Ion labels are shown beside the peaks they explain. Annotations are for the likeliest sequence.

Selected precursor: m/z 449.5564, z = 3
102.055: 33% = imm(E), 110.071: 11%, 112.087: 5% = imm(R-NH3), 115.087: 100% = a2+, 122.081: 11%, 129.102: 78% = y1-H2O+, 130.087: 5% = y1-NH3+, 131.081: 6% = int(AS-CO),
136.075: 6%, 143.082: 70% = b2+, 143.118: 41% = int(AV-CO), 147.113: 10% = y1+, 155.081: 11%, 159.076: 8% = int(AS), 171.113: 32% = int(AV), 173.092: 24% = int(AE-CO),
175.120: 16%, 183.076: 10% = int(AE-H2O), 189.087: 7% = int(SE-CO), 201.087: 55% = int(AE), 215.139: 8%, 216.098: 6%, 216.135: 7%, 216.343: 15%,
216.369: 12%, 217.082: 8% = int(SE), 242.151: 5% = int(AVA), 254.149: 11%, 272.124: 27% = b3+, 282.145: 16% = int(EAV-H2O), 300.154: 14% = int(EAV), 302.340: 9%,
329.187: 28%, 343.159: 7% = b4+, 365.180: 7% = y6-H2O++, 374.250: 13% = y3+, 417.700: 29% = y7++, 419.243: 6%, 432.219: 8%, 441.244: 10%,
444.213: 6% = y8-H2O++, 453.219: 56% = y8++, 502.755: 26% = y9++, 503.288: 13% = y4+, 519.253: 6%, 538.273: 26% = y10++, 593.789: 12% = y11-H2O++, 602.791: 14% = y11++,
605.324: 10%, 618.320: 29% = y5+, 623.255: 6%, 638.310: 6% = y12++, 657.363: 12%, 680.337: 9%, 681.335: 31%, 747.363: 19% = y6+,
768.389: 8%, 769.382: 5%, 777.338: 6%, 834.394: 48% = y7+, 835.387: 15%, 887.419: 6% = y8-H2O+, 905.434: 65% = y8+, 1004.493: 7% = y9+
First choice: AAEAVASEDEARK
Probability: 0.99
Other possibilities: none
Chemical formula: C54H91N17O23
Intensity explained: 77%
Cleavages seen: 11 of 12
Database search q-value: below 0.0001
Measured neutral mass: 1345.647 Da
Order taken from the database: A11-R12

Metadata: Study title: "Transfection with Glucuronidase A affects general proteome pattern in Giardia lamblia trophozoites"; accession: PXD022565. Origin (species): Giardia duodenalis assemblage B. The sample: strain: WBC6; material: trophozoites; genotype: wild type (untransfected); medium: modified TYI-S-33. Proteins were cut into peptides with trypsin. Instrument: Q Exactive HF, HCD.